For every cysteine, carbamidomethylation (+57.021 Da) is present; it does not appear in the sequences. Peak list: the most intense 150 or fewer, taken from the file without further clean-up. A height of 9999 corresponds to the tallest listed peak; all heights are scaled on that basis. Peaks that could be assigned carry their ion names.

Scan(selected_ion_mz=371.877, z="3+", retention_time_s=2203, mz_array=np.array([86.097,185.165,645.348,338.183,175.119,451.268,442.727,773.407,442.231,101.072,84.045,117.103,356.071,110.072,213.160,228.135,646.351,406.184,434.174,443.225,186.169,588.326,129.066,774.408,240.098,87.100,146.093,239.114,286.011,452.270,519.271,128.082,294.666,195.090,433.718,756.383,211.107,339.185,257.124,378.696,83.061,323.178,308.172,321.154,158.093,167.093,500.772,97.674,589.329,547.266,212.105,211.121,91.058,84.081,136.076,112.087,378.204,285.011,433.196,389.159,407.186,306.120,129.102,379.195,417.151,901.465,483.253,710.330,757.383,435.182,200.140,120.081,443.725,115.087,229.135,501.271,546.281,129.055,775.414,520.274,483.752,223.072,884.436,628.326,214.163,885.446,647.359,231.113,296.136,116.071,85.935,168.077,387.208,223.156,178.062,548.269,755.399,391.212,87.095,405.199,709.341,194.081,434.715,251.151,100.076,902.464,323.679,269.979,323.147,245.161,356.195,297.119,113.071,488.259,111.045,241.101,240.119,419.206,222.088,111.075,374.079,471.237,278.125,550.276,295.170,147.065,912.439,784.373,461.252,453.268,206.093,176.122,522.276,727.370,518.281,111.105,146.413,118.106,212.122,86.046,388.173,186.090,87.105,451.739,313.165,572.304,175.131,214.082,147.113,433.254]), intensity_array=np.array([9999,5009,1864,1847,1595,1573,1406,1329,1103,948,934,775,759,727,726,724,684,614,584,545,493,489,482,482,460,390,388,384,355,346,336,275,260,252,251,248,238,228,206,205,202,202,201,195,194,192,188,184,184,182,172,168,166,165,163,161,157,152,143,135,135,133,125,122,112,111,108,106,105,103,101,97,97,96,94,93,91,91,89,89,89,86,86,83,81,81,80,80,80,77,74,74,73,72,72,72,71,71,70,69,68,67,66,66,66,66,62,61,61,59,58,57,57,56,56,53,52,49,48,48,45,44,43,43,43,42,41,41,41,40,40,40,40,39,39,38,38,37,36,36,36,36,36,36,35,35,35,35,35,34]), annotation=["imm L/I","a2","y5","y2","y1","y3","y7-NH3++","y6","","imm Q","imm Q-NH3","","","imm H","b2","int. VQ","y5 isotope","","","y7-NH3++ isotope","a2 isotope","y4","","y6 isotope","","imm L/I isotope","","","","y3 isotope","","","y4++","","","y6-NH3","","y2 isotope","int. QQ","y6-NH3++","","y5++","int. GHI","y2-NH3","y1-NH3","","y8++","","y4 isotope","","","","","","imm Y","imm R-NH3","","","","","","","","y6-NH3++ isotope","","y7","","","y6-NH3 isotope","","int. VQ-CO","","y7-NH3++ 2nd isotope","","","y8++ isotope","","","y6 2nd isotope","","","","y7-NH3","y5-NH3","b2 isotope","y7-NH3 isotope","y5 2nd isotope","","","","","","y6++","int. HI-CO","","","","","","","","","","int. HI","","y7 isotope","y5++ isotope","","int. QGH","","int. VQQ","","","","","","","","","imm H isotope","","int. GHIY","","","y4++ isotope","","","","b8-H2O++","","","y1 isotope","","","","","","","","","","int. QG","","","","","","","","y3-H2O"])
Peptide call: LVQQGHIYR
Conf.: 0.99
Share of listed intensity explained: 73% | Bonds covered: 8 of 8 | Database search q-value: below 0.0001 | Neutral mass: 1112.609 Da

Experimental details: Species in the dataset: Leishmania tarentolae and Trypanosoma cruzi cruzi. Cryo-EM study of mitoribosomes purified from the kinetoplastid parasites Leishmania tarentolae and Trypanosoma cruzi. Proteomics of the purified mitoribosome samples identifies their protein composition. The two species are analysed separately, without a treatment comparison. Peptides were generated by digestion with trypsin. Fragmentation by HCD; spectra measured on Q Exactive.